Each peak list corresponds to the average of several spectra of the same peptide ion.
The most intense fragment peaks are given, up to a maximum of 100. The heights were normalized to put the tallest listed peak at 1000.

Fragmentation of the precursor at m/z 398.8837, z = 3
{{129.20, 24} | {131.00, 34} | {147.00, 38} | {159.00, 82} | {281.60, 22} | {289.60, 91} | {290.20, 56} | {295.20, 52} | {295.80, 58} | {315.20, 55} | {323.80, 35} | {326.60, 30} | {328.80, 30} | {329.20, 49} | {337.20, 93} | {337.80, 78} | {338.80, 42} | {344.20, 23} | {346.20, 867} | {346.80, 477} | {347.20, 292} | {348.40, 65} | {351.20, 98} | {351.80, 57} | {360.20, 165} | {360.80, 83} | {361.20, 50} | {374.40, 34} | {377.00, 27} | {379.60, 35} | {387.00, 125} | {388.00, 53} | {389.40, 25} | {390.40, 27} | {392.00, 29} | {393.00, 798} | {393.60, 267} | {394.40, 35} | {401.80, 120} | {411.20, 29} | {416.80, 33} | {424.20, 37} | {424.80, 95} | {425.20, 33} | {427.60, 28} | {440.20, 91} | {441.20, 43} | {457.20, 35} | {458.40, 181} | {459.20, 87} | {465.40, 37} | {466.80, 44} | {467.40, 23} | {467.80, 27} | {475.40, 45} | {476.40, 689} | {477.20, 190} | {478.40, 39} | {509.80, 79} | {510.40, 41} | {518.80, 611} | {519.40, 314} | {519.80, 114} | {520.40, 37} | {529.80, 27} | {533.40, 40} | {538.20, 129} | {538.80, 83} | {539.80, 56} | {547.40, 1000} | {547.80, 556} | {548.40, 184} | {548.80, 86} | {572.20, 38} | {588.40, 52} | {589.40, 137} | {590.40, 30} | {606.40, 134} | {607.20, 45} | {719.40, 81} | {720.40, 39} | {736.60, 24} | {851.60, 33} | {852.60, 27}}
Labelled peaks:
mz,ion
147.00,y1
159.00,b2
344.20,b4
346.20,y9³⁺
351.20,b7-H2O²⁺
393.00,p-H2O³⁺
424.80,b8²⁺
476.40,y4
477.20,y4 13C
518.80,y9²⁺
547.40,y10²⁺
589.40,y5
590.40,y5 13C
606.40,b6
719.40,b7
720.40,b7 13C
736.60,y6
851.60,y7
Rank 1: TGGKDFLETVK, probability 99%
Modifications: none
Elemental formula: C53H87N13O18
Calculated mass: 1193.6292 Da
Bonds covered: 8 of 10

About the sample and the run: Sample: Danio rerio. The technique used to fragment the peptides was CID. The fragment scans are low resolution (about ±0.5 m/z).